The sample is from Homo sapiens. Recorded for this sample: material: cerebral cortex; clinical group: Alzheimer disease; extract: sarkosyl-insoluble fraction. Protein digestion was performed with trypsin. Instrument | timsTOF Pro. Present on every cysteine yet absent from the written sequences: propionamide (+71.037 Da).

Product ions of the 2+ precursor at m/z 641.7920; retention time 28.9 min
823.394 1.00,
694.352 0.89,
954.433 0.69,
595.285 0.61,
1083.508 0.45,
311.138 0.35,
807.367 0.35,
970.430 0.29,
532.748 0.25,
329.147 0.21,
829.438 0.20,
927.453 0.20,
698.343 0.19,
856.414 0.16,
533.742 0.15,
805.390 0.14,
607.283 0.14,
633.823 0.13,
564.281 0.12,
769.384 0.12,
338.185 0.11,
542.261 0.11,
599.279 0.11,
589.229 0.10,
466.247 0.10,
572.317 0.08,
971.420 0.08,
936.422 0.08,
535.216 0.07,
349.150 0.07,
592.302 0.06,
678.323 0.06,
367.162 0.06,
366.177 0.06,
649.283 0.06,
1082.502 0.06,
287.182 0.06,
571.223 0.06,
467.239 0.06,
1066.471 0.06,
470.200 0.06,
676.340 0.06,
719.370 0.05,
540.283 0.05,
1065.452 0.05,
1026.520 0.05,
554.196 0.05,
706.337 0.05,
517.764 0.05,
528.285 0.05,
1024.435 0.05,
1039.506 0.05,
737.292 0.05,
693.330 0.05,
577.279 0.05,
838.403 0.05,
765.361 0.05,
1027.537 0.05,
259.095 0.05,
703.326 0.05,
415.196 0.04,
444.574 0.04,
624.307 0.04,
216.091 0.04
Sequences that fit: {"EAQMEVEQYR": 0.99}
Theoretical neutral mass: 1281.5660 Da
Mass error: +2.7 ppm
Explained intensity: 52%
Backbone bonds with an ion: 8 of 9
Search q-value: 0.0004
Source protein: V-type proton ATPase subunit G 2 (ATP6V1G2, O95670)
Measured neutral mass: 1281.569 Da
Cleavage: one end was not made by the enzyme
Order not fixed by the main ion series: Y9-R10
Assigned peaks: 823.39 is y6; 694.35 is y5; 954.43 is y7; 595.29 is y4; 311.14 is b3-H2O; 532.75 is y8-H2O 2+; 329.15 is b3; 805.39 is y6-H2O; 338.19 is y2; 589.23 is b5; 466.25 is y3; 936.42 is y7-H2O; 1082.50 is y8; 571.22 is b5-H2O; 676.34 is y5-H2O; 1065.45 is y8-NH3; 577.28 is y9 2+